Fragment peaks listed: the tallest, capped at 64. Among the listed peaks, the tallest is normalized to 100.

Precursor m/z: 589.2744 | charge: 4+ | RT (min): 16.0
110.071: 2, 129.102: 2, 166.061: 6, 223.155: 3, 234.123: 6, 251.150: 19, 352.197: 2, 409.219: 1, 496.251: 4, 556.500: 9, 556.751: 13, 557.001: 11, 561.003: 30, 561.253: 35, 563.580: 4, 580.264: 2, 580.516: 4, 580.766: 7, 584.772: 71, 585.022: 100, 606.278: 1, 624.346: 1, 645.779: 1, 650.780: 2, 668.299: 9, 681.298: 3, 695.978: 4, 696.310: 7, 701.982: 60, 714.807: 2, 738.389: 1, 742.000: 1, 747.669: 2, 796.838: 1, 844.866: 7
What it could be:
  IHTGEKPYQC[+57.0215]NQC[+57.0215]NKSFSR - confident, 99%
Mods: carbamidomethylation on C10 and carbamidomethylation on C13
Molecular formula: C98H152N32O32S2
Monoisotopic mass: 2353.0692 Da
Mass error: -0.3 ppm
Matched intensity: 82%
Bonds covered: 11 of 18
Measured neutral mass: 2353.068 Da
Ion assignments: 496.251 is y4+; 624.346 is y5+ +K; 738.389 is y6+ +N; 650.780 is y10++; 714.807 is y11++ +Q; 844.866 is y13++ +PY; 563.580 is y13+++; 606.278 is y14+++ +K; 668.299 is y16+++ +GE; 701.982 is y17+++ +T; 747.669 is y18+++ +H; 561.003 is y18++++; 251.150 is b2+ +IH; 352.197 is b3+ +T; 409.219 is b4+ +G; 223.155 is a2+; 584.772 is parent-H2O++++; 585.022 is parent-NH3++++; 110.071 is Imm-H; 561.253 is y18++++ isotope

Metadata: Experimental condition: run type: standard. Fragmentation: HCD. The peptides are synthetic standards.